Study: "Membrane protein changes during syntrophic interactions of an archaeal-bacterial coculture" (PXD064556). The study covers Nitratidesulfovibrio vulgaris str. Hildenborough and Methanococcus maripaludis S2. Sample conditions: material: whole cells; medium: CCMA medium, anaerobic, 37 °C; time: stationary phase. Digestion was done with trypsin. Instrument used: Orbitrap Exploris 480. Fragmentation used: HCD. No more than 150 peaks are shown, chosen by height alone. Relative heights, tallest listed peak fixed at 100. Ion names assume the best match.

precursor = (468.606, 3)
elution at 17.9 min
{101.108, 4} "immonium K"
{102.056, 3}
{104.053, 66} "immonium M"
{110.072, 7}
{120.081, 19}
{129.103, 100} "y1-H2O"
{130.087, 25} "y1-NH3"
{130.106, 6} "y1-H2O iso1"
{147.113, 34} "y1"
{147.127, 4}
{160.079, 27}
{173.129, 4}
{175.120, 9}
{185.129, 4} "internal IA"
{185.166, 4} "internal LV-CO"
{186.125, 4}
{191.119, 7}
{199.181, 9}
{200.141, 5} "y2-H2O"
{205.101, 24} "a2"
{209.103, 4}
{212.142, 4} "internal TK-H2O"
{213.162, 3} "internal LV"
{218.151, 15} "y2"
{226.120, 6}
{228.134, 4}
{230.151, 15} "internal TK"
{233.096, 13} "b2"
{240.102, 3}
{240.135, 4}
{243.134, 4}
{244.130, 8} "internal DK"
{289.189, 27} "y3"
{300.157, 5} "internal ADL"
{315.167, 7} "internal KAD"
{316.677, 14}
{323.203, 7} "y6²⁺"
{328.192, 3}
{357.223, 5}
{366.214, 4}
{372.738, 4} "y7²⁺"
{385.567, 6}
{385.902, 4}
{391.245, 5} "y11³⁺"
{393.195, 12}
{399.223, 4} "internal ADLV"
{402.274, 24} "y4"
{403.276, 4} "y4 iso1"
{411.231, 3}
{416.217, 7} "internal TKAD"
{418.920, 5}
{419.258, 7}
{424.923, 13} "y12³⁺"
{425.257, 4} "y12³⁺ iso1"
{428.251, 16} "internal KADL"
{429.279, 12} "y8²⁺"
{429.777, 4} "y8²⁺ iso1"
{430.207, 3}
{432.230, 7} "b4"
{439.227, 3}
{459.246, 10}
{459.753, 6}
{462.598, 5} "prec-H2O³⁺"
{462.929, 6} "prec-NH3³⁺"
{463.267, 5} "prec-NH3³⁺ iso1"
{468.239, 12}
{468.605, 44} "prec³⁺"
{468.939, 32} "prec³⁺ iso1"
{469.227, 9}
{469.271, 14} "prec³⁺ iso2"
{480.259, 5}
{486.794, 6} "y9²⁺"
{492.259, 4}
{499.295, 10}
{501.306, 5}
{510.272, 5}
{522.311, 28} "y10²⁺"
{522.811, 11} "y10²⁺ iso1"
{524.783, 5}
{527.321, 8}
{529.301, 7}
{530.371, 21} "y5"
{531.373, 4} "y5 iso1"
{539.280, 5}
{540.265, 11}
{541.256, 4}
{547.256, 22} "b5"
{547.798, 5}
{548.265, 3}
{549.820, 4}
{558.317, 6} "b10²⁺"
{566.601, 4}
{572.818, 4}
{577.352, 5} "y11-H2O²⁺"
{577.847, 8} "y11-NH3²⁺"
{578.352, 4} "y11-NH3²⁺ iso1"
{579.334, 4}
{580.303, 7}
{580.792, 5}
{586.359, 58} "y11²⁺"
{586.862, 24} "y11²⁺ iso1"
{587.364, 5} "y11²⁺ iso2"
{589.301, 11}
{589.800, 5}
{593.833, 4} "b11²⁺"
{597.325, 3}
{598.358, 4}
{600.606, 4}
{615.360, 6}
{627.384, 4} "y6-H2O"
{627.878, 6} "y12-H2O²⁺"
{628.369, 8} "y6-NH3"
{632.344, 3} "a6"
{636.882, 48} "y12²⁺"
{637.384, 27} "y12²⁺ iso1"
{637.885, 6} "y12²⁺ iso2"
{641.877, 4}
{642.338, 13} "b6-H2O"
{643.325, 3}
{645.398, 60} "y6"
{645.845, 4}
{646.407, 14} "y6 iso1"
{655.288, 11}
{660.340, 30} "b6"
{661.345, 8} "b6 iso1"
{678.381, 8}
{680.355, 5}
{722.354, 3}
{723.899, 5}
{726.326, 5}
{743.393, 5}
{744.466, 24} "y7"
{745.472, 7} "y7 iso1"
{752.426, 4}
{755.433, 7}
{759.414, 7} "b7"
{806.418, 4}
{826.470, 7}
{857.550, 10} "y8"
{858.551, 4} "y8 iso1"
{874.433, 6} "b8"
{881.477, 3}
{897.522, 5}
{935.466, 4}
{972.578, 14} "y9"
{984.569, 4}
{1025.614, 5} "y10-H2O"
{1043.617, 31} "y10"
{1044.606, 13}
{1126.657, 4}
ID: MTKADLVDKIAAK
Probability correct: 0.99
Alternative assignments: none close
Modified residues: none
Monoisotopic mass: 1402.7854 Da
Share of listed intensity explained: 71%
Bonds covered: 12 of 12
Source protein: DNA-binding protein HU (hup-3, Q72B43)
Measured neutral mass: 1402.796 Da
Order not fixed by the main ion series: none
Likely interfering peptide: LTHSAPAADFSMR, charge 3, m/z 468.57; its peaks: 175.120 -> y1; 393.195 -> y3; 510.272 -> b5; 540.265 -> y4; 655.288 -> y5; 726.326 -> y6